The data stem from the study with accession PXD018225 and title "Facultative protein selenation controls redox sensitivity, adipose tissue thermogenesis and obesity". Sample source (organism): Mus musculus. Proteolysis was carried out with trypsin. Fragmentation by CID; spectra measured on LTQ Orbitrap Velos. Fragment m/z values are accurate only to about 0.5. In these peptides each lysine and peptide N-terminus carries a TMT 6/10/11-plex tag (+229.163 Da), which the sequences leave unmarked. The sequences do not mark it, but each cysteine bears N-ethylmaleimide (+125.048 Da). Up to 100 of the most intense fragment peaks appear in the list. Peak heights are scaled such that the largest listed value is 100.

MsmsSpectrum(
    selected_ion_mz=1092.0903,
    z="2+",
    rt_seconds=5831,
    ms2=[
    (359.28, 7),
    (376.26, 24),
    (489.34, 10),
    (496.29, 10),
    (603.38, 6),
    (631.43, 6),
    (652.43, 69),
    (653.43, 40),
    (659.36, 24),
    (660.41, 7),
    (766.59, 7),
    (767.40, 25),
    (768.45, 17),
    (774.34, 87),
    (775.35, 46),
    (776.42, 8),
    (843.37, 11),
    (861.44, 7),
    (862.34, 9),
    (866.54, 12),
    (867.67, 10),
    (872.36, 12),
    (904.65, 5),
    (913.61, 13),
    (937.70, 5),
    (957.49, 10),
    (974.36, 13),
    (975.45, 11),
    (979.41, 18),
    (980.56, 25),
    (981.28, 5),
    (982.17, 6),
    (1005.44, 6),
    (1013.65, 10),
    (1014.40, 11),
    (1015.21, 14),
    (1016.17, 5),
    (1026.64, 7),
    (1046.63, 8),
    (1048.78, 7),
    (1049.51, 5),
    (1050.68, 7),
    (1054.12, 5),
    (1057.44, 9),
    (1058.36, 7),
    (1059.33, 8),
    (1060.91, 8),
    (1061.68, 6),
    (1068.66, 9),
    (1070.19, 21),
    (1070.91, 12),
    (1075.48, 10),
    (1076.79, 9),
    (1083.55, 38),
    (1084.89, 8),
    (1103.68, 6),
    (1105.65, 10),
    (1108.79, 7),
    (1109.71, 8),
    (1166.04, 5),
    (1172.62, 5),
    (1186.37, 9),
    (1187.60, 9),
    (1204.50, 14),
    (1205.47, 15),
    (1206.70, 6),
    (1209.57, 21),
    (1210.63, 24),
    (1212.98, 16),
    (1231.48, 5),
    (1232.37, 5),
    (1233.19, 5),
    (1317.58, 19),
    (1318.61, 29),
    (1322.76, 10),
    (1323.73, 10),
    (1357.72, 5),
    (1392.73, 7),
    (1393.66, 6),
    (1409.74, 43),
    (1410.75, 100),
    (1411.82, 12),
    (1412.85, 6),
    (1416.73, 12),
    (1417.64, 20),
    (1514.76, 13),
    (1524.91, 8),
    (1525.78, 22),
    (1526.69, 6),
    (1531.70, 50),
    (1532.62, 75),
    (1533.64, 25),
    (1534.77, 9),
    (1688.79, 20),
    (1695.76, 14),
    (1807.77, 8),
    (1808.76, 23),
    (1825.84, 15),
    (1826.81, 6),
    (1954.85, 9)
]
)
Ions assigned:
- y1, 376.26
- y2, 489.34
- b2, 496.29
- a3, 631.43
- y3, 652.43
- b3, 659.36
- b3 13C, 660.41
- y4, 767.40
- b4, 774.34
- b4 13C, 775.35
- b5-H2O, 843.37
- b5, 861.44
- y5, 866.54
- b6, 974.36
- y6, 979.41
- b7-H2O, 1057.44
- b7-H2O 13C, 1058.36
- b7, 1075.48
- b8, 1204.50
- y8, 1209.57
- b9, 1317.58
- y9, 1322.76
- y10-NH3, 1392.73
- y10-NH3 13C, 1393.66
- y10, 1409.74
- b10, 1416.73
- y11, 1524.91
- b11, 1531.70
- b13, 1807.77
Match: EHYDSLTELVDYLK
How sure: 0.99
Modified residues: only the fixed ones | Molecular formula: C94[13C]8H157N19[15N]2O31 | Theoretical neutral mass: 2182.1563 Da | Precursor error: +4.4 ppm | Matched intensity: 38% | Source protein: Metalloreductase STEAP4 (Steap4, Q923B6) | Residues: 84-97 | Species: Mus musculus | Measured neutral mass: 2182.166 Da